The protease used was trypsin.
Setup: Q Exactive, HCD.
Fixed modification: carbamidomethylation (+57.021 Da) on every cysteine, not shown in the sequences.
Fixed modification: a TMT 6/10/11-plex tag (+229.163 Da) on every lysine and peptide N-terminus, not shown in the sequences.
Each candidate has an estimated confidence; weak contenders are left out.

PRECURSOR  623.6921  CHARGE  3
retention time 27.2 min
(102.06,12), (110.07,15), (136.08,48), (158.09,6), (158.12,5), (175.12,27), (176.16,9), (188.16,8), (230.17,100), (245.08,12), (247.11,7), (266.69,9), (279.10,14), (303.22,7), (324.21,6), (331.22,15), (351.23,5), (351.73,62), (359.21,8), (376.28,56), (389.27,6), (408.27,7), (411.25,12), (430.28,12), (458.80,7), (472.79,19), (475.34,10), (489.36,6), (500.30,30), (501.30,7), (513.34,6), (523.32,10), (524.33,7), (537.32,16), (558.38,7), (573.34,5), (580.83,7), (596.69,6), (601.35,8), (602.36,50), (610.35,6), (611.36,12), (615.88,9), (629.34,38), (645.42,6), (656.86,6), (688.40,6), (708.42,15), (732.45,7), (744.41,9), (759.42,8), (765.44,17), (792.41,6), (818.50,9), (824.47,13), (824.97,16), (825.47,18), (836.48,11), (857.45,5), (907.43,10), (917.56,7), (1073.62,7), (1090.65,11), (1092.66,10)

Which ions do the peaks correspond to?
y1 = 376.28; y2 = 475.34; b2^2+ = 351.73; b3^2+ = 408.27; b4^2+ = 472.79; b5 = 1073.62; b5^2+ = 537.32; b6^2+ = 580.83; y3-64 = 558.38; y5-64 = 732.45; precursor-64^3+ = 602.36; imm. E = 102.06; cleaved tag = 230.17

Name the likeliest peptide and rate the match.
KDIEESSM[Oxidation]VK - near certain